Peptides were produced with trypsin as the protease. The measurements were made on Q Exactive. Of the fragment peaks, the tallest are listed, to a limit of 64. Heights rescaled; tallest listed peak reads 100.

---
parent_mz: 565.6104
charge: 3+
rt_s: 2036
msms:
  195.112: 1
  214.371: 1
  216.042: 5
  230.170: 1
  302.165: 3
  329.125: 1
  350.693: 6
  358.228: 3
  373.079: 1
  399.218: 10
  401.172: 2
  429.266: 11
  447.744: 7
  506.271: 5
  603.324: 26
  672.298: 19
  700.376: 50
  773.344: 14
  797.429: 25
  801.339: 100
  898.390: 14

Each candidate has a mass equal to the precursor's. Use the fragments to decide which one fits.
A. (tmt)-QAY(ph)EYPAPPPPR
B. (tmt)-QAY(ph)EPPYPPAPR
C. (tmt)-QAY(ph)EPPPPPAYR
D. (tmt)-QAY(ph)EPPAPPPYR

C ((tmt)-QAY(ph)EPPPPPAYR).

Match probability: 99%
Assignments:
| m/z | ion |
|---|---|
| 195.112 | internal PP |
| 216.042 | imm Y(ph) |
| 230.170 | tag ion |
| 302.165 | y5(2+) |
| 350.693 | y6(2+) |
| 358.228 | b1 |
| 373.079 | internal Y(ph)E |
| 399.218 | y7(2+) |
| 429.266 | b2 |
| 447.744 | y8(2+) |
| 506.271 | y4 |
| 603.324 | y5 |
| 672.298 | b3 |
| 700.376 | y6 |
| 773.344 | a4 |
| 797.429 | y7 |
| 801.339 | b4 |
| 898.390 | b5 |